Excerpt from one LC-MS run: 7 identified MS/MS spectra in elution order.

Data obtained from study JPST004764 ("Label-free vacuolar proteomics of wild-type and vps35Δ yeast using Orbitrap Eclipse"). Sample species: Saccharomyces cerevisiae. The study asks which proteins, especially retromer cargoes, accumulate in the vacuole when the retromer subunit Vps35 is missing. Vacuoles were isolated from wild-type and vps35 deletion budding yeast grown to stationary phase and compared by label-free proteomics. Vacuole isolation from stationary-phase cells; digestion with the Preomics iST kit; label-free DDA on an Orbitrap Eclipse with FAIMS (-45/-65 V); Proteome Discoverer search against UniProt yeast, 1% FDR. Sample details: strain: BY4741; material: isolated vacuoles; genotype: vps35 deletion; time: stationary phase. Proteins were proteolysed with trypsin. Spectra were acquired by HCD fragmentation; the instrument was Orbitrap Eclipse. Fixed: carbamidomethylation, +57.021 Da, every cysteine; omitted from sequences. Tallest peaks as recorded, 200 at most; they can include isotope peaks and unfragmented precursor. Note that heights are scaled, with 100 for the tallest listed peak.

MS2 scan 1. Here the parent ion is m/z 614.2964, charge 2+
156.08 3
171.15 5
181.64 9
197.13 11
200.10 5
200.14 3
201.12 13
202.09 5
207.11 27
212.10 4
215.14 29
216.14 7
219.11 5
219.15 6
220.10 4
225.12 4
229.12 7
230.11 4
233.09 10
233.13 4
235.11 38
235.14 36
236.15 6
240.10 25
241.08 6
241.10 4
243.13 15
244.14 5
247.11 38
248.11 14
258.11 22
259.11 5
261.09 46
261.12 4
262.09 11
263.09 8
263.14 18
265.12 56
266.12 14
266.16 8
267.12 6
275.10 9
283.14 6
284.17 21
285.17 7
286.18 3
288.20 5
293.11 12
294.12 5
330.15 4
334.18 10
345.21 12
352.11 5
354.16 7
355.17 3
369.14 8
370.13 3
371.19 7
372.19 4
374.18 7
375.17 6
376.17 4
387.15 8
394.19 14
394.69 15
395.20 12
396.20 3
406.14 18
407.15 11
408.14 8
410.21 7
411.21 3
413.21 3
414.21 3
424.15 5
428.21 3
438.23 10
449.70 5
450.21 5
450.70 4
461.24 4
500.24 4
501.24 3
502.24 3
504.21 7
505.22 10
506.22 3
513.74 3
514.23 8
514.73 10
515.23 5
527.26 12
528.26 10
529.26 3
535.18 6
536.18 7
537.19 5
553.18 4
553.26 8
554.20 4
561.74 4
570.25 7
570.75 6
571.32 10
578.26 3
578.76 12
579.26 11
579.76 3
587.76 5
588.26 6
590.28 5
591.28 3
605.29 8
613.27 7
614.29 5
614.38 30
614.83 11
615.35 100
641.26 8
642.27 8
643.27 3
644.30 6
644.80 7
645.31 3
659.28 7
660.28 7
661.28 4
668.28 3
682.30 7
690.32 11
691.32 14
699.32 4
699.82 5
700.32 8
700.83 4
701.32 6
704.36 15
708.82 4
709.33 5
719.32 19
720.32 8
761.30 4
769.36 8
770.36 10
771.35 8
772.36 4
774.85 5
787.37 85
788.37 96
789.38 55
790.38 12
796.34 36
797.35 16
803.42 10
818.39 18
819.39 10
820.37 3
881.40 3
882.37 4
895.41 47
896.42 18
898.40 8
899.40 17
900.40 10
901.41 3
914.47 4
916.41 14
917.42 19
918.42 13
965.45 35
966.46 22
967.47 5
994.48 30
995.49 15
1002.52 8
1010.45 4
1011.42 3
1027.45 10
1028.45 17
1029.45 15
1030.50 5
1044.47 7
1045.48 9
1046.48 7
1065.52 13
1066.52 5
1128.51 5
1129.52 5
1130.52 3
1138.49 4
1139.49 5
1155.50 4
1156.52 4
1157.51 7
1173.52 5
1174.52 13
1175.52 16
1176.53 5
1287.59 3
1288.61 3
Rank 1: VYFVEEANEK, probability 90%
Modified residues: none
Calculated mass: 1226.5819 Da
Intensity explained: 10%
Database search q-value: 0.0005
Peak identities: 235.14 a(2), 236.15 a(2) iso1, 263.14 b(2), 372.19 y(3)-H2O, 410.21 b(3), 411.21 b(3) iso1, 461.24 y(4), 590.28 y(5), 591.28 y(5) iso1, 605.29 p-H2O^2+, 719.32 y(6), 720.32 y(6) iso1, 818.39 y(7), 819.39 y(7) iso1, 965.45 y(8), 966.46 y(8) iso1, 1128.51 y(9), 1129.52 y(9) iso1, 1130.52 y(9) iso2
Probably mixed in: YAVVNEDGSFK (2+, m/z 614.79): 235.11 b(2), 334.18 b(3), 438.23 y(4), 553.26 y(5), 682.30 y(6), 796.34 y(7), 895.41 y(8), 994.48 y(9), 1065.52 y(10)

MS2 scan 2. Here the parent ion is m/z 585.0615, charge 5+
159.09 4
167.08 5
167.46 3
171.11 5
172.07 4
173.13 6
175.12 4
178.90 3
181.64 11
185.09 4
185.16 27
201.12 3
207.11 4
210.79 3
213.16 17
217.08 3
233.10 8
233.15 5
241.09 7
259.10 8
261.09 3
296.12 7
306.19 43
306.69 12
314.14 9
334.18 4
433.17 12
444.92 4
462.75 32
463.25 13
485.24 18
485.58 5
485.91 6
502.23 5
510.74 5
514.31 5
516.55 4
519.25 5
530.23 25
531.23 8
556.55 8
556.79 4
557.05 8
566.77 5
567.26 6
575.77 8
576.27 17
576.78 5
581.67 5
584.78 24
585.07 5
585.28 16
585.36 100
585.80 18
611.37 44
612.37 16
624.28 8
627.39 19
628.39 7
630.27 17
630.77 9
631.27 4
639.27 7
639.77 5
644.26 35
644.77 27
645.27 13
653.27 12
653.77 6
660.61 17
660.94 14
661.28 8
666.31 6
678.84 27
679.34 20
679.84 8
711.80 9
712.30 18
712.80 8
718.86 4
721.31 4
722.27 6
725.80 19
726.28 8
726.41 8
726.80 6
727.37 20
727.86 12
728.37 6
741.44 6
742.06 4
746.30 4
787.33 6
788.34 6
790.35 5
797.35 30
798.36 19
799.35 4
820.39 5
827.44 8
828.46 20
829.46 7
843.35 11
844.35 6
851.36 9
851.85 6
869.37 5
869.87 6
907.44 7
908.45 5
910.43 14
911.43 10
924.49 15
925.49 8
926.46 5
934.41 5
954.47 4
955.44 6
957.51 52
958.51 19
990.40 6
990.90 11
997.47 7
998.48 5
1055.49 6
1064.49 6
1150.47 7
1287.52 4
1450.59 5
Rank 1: EMWQHGHFDHYPPGYDPTDPNRPK, probability 90%
Modified residues: none
Calculated mass: 2920.2776 Da
Intensity explained: 41%
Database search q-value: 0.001
Peak identities: 159.09 immonium W, 233.10 a(2), 261.09 b(2), 296.12 int DPT-H2O, 306.19 y(5)^2+, 306.69 y(5)^2+ iso1, 314.14 int DPT, 433.17 int PGYD, 462.75 y(8)^2+, 463.25 y(8)^2+ iso1, 485.24 y(13)^3+, 485.58 y(13)^3+ iso1, 485.91 y(13)^3+ iso2, 514.31 y(4), 530.23 int PPGYD, 531.23 int PPGYD iso1, 581.67 p-NH3^5+, 585.07 p^5+, 611.37 y(5), 612.37 y(5) iso1, 631.27 int PGYDPT, 644.26 b(10)-H2O^2+, 644.77 b(10)-H2O^2+ iso1, 645.27 b(10)-H2O^2+ iso2, 653.27 b(10)^2+, 653.77 b(10)^2+ iso1, 678.84 y(12)^2+, 679.34 y(12)^2+ iso1, 679.84 y(12)^2+ iso2, 712.30 b(5), 718.86 y(13)-NH3^2+, 725.80 b(11)-H2O^2+, 726.28 b(11)-NH3^2+, 726.41 y(6), 727.37 y(13)^2+, 827.44 y(7), 851.36 b(14)-H2O^2+, 851.85 b(14)-NH3^2+, 924.49 y(8), 925.49 y(8) iso1, 990.40 b(16)-H2O^2+, 990.90 b(16)-NH3^2+, 1150.47 b(9)-H2O, 1287.52 b(10)-H2O, 1450.59 b(11)-H2O
Probably mixed in: NGSIGEDYWK (2+, m/z 584.77): 172.07 b(2), 259.10 b(3), 797.35 y(6), 910.43 y(7), 997.47 y(8)

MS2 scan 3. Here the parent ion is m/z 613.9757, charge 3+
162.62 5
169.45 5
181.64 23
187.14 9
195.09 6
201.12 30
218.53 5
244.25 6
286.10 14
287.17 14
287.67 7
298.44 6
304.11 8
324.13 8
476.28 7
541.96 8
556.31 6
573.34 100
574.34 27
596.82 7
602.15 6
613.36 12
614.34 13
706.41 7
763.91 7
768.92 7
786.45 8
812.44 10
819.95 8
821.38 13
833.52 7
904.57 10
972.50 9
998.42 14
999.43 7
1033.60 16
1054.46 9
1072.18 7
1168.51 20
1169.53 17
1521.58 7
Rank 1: DSTLSNHLADNVPSTLR, probability 90%
Modified residues: none
Calculated mass: 1838.9123 Da
Intensity explained: 51%
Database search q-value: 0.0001
Peak identities: 201.12 int LS, 286.10 b(3)-H2O, 287.17 y(5)^2+, 287.67 y(5)^2+ iso1, 304.11 b(3), 476.28 y(4), 556.31 y(5)-NH3, 573.34 y(5), 574.34 y(5) iso1, 768.92 y(14)^2+, 786.45 y(7), 972.50 y(9), 1054.46 b(10), 1168.51 b(11)

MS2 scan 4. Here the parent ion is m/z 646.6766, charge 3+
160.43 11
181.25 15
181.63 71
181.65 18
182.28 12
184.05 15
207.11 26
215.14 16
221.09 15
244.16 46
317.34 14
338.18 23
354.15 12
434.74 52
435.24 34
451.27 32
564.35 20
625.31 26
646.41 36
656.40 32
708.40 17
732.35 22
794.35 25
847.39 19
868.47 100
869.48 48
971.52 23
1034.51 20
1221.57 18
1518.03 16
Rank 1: LSHIIGSSTSSPDGLLEPK, probability 90%
Modified residues: none
Calculated mass: 1937.0106 Da
Intensity explained: 51%
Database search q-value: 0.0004
Peak identities: 244.16 y(2), 338.18 b(3), 434.74 y(8)^2+, 435.24 y(8)^2+ iso1, 451.27 b(4), 564.35 b(5), 625.31 int PDGLLE, 656.40 y(6), 708.40 b(7), 868.47 y(8), 869.48 y(8) iso1

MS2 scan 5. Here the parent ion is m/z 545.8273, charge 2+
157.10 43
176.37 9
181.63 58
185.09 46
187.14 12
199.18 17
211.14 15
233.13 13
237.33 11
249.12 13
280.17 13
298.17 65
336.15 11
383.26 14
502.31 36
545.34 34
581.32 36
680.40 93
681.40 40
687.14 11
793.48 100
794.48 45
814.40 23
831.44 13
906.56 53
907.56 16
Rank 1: SPLIVTAYVK, probability 99%
Modified residues: none
Calculated mass: 1089.6434 Da
Intensity explained: 73%
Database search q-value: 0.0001
Peak identities: 157.10 a(2), 185.09 b(2), 211.14 int PL, 280.17 b(3)-H2O, 298.17 b(3), 336.15 int TAY, 502.31 y(9)^2+, 581.32 y(5), 680.40 y(6), 681.40 y(6) iso1, 793.48 y(7), 794.48 y(7) iso1, 906.56 y(8), 907.56 y(8) iso1

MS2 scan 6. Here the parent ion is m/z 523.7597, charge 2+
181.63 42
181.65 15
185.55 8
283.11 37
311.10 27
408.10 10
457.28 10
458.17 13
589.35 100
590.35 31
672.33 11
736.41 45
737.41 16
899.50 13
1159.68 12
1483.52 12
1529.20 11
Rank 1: M(ox)YFPFLGR, probability 90%
Modified residues: oxidation on M1
Calculated mass: 1045.5055 Da
Intensity explained: 65%
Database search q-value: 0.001
Peak identities: 283.11 a(2), 311.10 b(2), 458.17 b(3), 589.35 y(5), 590.35 y(5) iso1, 736.41 y(6), 737.41 y(6) iso1

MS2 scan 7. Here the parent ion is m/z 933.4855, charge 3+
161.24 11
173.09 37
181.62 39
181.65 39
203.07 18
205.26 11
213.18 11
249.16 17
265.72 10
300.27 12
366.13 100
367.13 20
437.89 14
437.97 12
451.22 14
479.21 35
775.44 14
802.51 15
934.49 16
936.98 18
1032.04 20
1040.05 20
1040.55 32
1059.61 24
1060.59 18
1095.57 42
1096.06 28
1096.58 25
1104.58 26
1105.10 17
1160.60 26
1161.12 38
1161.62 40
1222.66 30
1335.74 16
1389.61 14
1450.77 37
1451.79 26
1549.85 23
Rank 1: SDYILQNNSTLVDLYEQIESVVKK, probability 90%
Modified residues: none
Calculated mass: 2797.4386 Da
Intensity explained: 48%
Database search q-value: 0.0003
Peak identities: 203.07 b(2), 366.13 b(3), 367.13 b(3) iso1, 451.22 a(4), 479.21 b(4), 775.44 y(13)^2+, 802.51 y(7), 1040.05 y(18)^2+, 1040.55 y(18)^2+ iso1, 1059.61 y(9), 1095.57 y(19)-NH3^2+, 1096.06 y(19)-NH3^2+ iso1, 1222.66 y(10), 1335.74 y(11), 1450.77 y(12), 1549.85 y(13)